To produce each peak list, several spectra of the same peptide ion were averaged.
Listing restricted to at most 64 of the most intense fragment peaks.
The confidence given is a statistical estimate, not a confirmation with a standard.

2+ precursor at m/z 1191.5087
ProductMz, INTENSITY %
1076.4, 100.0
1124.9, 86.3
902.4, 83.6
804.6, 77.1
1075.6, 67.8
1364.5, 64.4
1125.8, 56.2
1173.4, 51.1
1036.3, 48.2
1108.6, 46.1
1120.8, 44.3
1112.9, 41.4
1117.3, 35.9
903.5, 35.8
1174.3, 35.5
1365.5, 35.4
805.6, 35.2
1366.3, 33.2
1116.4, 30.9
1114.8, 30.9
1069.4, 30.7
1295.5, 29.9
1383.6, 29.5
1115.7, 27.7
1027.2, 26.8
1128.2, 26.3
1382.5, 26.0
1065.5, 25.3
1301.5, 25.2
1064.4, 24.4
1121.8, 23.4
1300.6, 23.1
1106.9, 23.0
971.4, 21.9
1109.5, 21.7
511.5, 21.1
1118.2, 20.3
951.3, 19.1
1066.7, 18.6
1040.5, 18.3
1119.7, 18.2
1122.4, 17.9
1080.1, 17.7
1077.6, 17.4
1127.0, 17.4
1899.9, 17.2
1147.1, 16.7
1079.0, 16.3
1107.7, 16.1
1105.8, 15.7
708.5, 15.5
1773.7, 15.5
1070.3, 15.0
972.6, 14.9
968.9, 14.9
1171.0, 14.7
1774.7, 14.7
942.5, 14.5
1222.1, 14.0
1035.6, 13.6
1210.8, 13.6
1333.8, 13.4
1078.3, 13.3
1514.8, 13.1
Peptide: [Dimethyl]-LSSS[Phospho]PQC[Carbamidomethyl]T[Phospho]LSGSSPPVGS[Phospho]LPK[Dimethyl] (confidence 25%); else [Dimethyl]-LSSS[Phospho]PQC[Carbamidomethyl]TLSGSS[Phospho]PPVGS[Phospho]LPK[Dimethyl] (confidence 20%); else [Dimethyl]-LSSS[Phospho]PQC[Carbamidomethyl]TLS[Phospho]GSSPPVGS[Phospho]LPK[Dimethyl] (confidence 15%); else [Dimethyl]-LSS[Phospho]S[Phospho]PQC[Carbamidomethyl]TLSGSSPPVGS[Phospho]LPK[Dimethyl] (confidence 5%)
Localization is not certain.
Peak labels for the first candidate:
804.6 → y8-H3PO4
805.6 → y8-H3PO4 isotope
902.4 → y8
903.5 → y8 isotope
951.3 → b8-H3PO4
971.4 → y9-H2O
972.6 → y9-H2O isotope
1035.6 → y11-H3PO4
1064.4 → b9-H3PO4
1076.4 → y10
1120.8 → y20 2+
1122.4 → y12-H3PO4
1295.5 → b12-H3PO4
1333.8 → y13
1382.5 → b13-H3PO4
1514.8 → y14
1773.7 → b16
1774.7 → b16 isotope
1899.9 → y17

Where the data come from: This sample is of Arabidopsis thaliana origin. The fragments were produced by CID. Fragments were measured at unit resolution, so match them within 0.5 m/z.